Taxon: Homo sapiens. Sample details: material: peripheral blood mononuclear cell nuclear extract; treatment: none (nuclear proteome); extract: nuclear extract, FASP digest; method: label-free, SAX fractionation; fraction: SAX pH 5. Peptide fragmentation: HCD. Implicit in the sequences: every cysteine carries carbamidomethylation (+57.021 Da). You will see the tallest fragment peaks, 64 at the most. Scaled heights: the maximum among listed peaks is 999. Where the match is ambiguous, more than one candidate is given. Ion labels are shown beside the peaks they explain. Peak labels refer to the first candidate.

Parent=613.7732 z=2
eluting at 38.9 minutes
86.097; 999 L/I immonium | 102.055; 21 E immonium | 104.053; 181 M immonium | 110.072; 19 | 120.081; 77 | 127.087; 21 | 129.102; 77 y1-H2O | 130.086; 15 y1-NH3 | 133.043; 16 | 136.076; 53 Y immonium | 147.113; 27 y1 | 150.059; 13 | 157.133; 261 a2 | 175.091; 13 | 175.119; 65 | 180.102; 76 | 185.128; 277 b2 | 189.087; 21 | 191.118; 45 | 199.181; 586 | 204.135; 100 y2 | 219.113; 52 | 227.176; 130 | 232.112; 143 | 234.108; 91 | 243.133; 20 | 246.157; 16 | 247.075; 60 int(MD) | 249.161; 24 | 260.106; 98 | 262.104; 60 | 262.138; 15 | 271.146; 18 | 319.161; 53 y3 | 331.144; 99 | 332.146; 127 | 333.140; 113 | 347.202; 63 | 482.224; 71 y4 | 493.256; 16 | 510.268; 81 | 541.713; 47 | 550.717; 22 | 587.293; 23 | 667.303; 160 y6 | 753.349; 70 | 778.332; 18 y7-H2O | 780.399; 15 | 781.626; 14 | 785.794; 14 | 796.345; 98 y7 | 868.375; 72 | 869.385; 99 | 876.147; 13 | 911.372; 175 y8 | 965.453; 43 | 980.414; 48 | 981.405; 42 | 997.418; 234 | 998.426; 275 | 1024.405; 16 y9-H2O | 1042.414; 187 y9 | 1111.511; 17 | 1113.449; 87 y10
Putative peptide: LAMDEGQYDGK
How sure: 0.99
Mods: none
Calculated mass: 1225.5285 Da
Precursor mass error: +2.7 ppm
Intensity explained: 48%
Cleavages seen: 9 of 10
Observed mass: 1225.532 Da
Residues whose order the peaks leave open: G6-Q7